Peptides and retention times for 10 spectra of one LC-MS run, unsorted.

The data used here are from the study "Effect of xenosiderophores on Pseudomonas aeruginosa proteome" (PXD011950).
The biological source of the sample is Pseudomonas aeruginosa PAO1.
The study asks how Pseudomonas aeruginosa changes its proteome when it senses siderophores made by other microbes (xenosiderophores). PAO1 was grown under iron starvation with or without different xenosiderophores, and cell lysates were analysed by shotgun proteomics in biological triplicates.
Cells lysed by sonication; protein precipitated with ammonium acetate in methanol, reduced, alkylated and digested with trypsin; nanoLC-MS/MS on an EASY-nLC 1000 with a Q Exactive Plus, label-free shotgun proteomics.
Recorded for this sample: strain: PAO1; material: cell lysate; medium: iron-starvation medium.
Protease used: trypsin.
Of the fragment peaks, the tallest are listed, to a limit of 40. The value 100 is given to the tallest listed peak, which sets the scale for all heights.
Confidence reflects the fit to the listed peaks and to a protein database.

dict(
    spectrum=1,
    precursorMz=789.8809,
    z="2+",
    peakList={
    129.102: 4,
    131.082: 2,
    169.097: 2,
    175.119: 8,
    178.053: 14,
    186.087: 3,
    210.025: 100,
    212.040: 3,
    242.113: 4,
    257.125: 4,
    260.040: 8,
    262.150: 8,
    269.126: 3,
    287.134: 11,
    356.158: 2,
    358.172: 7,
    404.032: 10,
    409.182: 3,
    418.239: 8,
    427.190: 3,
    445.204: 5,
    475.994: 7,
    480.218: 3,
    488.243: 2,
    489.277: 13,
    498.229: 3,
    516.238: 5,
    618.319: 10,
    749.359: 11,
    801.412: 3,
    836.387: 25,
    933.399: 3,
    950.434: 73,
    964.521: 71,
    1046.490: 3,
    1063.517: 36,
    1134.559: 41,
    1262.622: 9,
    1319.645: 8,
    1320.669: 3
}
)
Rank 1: ASTGQAINSMEAGVSR 99%
Fragment annotation: 950.434 y9 | 1134.559 y11 | 1063.517 y10 | 836.387 y8 | 489.277 y5 | 287.134 int(TGQ) | 749.359 y7 | 618.319 y6 | 1262.622 y12 | 175.119 y1 | 262.150 y2 | 418.239 y4 | 1319.645 y13 | 358.172 int(TGQA) | 516.238 b6 | 445.204 b5 | 257.125 int(GQA) | 242.113 b3-H2O | 427.190 b5-H2O | 269.126 int(TGQ-H2O) | 186.087 int(GQ) | 1046.490 y10-NH3 | 498.229 b6-H2O | 933.399 y9-NH3 | 488.243 a6 | 131.082 a2
RT: 72.4 min

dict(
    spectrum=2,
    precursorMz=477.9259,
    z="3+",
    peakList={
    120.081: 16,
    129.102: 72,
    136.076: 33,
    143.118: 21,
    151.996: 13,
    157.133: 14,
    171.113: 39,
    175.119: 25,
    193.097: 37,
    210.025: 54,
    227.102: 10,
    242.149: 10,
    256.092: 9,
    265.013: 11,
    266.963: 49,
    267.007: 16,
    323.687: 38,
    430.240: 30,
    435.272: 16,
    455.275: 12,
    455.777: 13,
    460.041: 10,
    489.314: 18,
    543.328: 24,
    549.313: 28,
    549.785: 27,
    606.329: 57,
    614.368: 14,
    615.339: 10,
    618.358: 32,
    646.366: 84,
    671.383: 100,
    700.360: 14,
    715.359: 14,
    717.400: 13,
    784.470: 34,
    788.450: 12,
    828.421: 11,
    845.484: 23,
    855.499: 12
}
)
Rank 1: SKPETTAAPNFLR 99%
Fragment annotation: 646.366 y5 | 323.687 y5^2+ | 549.313 y4 | 175.119 y1 | 435.272 y3 | 120.081 imm F | 715.359 b7 | 717.400 y6 | 788.450 y7
Looks chimeric with: VAIGALSAPR [z=2] - 171.113 b2 | 430.240 y4 | 543.328 y5 | 671.383 y7 | 784.470 y8 | 855.499 y9
RT: 70.5 min

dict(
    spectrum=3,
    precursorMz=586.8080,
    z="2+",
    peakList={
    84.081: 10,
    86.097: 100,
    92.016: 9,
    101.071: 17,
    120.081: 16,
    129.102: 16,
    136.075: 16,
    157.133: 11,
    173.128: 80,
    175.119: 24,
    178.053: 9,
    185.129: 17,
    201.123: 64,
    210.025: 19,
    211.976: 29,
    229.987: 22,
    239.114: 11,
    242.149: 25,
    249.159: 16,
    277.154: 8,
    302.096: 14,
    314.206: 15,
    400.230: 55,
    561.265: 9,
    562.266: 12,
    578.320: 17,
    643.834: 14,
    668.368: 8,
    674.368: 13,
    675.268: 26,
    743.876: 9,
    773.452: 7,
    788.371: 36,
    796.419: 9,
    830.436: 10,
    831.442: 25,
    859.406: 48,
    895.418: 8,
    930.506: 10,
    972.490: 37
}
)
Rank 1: TVIALC[Carbamidomethyl]DPQR 99%
Fragment annotation: 86.097 imm L/I | 173.128 a2 | 201.123 b2 | 400.230 y3 | 859.406 y7 | 972.490 y8 | 788.371 y6 | 175.119 y1 | 185.129 int(IA) | 101.071 imm Q | 314.206 b3 | 157.133 int(IA-CO)
RT: 70.2 min

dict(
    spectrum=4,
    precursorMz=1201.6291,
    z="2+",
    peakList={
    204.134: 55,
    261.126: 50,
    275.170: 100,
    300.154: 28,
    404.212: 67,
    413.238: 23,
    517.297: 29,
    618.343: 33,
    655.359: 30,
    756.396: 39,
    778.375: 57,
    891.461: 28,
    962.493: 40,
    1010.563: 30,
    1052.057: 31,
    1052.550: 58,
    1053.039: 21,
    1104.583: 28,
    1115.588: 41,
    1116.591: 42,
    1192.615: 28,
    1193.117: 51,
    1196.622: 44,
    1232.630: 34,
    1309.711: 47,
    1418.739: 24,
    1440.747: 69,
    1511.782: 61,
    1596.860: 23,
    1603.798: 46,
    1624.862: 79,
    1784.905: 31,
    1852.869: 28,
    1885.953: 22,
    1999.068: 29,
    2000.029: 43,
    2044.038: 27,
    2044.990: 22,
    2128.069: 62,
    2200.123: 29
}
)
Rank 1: LADLLEAQRGELMALC[Carbamidomethyl]TLEAGK 99%
Fragment annotation: 275.170 y3 | 1624.862 b15 | 1440.747 b13 | 404.212 y4 | 2128.069 b19 | 1511.782 b14 | 1052.550 y19^2+ 13C | 778.375 y7 | 204.134 y2 | 1193.117 prec-NH3^2+ | 1309.711 b12 | 1196.622 b11 | 962.493 y9 | 756.396 b14^2+ | 618.343 y6 | 1052.057 y19^2+ | 1784.905 b16 | 655.359 b6 | 1010.563 b9 | 2200.123 y20-H2O | 517.297 y5 | 891.461 y8 | 300.154 b3 | 1192.615 prec-H2O^2+ | 413.238 b4 | 1885.953 b17
RT: 124.5 min

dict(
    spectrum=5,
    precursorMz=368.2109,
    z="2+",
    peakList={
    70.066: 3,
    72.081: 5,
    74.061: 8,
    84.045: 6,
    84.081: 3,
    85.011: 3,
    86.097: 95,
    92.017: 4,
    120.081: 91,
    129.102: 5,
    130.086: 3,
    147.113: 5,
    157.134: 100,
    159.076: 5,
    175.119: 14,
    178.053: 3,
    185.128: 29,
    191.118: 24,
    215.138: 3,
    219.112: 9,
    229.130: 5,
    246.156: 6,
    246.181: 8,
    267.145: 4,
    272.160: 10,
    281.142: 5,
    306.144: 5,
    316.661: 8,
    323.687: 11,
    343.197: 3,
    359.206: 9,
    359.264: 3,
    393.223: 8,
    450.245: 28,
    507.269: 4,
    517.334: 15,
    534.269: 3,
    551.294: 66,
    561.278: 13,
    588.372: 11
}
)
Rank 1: ALTGFAR 99%
Fragment annotation: 157.134 a2 | 86.097 imm L/I | 120.081 imm F | 551.294 y5 | 185.128 b2 | 450.245 y4 | 191.118 int(FA-CO) | 175.119 y1 | 323.687 y6-H2O^2+ | 272.160 int(LTG) | 219.112 int(FA) | 359.206 prec-H2O^2+ | 74.061 imm T | 393.223 y3 | 246.156 y2 | 159.076 int(TG) | 229.130 y2-NH3 | 306.144 int(TGF) | 267.145 y5-H2O^2+ | 343.197 b4 | 215.138 int(LT) | 534.269 y5-NH3
RT: 54.2 min

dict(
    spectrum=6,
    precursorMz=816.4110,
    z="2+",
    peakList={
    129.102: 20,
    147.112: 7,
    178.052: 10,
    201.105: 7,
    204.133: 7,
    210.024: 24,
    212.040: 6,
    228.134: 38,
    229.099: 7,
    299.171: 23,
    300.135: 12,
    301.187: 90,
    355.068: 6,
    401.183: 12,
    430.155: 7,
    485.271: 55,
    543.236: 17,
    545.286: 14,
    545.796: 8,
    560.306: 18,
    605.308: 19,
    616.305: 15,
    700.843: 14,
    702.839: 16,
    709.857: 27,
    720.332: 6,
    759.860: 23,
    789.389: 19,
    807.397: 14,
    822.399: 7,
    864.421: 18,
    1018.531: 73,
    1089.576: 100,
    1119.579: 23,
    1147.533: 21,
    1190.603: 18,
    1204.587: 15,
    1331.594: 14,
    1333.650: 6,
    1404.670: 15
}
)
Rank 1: INAEDPKTFMPSPGK 99%
Fragment annotation: 1089.576 y10 | 301.187 y3 | 485.271 y5 | 228.134 b2 | 759.860 y14^2+ | 299.171 b3 | 1147.533 b10 | 129.102 y1-H2O | 605.308 int(PKTFM) | 864.421 y8 | 543.236 b5 | 702.839 y13^2+ | 1404.670 y13 | 616.305 y6 | 1204.587 y11 | 545.286 y10^2+ | 807.397 prec-H2O^2+ | 204.133 y2 | 430.155 int(NAED) | 147.112 y1 | 229.099 int(MP) | 201.105 int(MP-CO) | 1333.650 y12
RT: 79.6 min

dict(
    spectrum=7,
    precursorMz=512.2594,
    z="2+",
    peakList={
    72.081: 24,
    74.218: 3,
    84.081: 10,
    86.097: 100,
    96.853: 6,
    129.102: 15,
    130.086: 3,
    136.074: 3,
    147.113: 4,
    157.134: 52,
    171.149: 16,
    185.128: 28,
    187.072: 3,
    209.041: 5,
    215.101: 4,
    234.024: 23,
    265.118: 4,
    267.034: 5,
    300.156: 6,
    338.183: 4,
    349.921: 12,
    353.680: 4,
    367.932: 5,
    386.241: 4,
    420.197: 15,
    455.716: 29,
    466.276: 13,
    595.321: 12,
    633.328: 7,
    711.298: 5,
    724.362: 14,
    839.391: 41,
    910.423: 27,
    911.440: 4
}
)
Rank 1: LADEEYRK 99%
Fragment annotation: 86.097 imm L/I | 157.134 a2 | 839.391 y6 | 455.716 y7^2+ | 185.128 b2 | 910.423 y7 | 420.197 y6^2+ | 129.102 y1-H2O | 724.362 y5 | 466.276 y3 | 595.321 y4 | 84.081 imm K-NH3 | 300.156 b3 | 353.680 y5-H2O^2+ | 147.113 y1 | 187.072 int(AD) | 130.086 y1-NH3 | 136.074 imm Y
RT: 29.9 min

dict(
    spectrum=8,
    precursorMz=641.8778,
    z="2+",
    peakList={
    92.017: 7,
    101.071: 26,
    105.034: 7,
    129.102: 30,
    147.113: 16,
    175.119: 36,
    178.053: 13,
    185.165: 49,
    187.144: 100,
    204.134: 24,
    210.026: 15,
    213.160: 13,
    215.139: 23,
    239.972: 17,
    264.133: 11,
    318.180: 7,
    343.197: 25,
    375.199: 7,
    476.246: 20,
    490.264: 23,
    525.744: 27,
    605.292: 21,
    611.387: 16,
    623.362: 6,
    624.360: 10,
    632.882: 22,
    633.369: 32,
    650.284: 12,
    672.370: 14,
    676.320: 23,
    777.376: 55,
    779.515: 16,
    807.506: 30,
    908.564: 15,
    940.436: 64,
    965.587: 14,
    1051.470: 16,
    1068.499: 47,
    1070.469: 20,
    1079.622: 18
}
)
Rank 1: VLERLPVTGNGK 99%
Fragment annotation: 185.165 a2 | 633.369 prec-NH3^2+ | 807.506 b7 | 129.102 y1-H2O | 204.134 y2 | 476.246 y5 | 1079.622 b10 | 147.113 y1 | 779.515 a7 | 611.387 b5 | 908.564 b8 | 672.370 y7 | 965.587 b9 | 213.160 b2 | 318.180 y3 | 375.199 y4
RT: 60.3 min

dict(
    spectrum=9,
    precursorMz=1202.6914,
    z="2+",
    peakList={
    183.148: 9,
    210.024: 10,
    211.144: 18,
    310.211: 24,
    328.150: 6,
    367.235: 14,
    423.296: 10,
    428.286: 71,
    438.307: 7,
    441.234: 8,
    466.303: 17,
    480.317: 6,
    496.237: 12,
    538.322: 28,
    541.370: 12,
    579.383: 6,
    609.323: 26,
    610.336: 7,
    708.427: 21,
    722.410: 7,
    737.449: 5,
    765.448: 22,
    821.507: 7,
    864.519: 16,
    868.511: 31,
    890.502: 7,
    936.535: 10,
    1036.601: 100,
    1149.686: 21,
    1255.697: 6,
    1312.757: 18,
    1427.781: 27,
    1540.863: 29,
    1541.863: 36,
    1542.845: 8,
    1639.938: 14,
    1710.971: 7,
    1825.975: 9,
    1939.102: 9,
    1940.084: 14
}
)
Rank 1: GVPLVLDAVIDYLPAPTEIPAIK 99%
Fragment annotation: 1036.601 y10 | 428.286 y4 | 1541.863 y14 13C | 868.511 y8 | 1540.863 y14 | 538.322 int(PLVLD) | 1427.781 y13 | 609.323 int(PAPTEI) | 310.211 int(VPL) | 765.448 b8 | 1149.686 y11 | 211.144 int(PL) | 1312.757 y12 | 466.303 b5 | 864.519 b9 | 1639.938 y15 | 367.235 b4 | 496.237 int(PAPTE) | 541.370 y5 | 423.296 int(PLVL) | 1939.102 y18 | 1825.975 y17 | 183.148 int(PL-CO) | 441.234 int(PTEI) | 1710.971 y16 | 438.307 a5 | 579.383 b6 | 1255.697 b12 | 328.150 int(PTE)
RT: 131.6 min

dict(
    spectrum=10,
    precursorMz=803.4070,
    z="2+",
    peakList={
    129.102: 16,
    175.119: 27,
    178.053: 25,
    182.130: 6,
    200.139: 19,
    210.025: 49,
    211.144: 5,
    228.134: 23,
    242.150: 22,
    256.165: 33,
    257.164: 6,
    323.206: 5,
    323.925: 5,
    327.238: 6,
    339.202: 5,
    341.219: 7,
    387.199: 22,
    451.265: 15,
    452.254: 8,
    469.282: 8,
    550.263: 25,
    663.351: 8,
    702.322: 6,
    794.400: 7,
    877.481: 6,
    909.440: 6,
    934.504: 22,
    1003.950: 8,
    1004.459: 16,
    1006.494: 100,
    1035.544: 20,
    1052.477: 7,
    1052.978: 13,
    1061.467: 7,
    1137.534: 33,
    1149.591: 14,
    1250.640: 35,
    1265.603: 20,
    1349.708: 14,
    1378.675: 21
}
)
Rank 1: QVLQMPYQSVEQR 99%
Fragment annotation: 1006.494 y8 | 1137.534 y9 | 175.119 y1 | 228.134 b2 | 242.150 int(LQ) | 1378.675 y11 | 1265.603 y10 | 200.139 a2 | 451.265 b4-H2O | 452.254 b4-NH3 | 469.282 b4 | 341.219 b3 | 794.400 prec-H2O^2+ | 909.440 y7 | 323.206 b3-H2O
Looks chimeric with: VGVVTNTGTIIYPDR [z=2] - 256.165 b3 | 387.199 y3 | 550.263 y4 | 877.481 y7 | 934.504 y8 | 1035.544 y9 | 1149.591 y10 | 1250.640 y11 | 1349.708 y12
RT: 87.2 min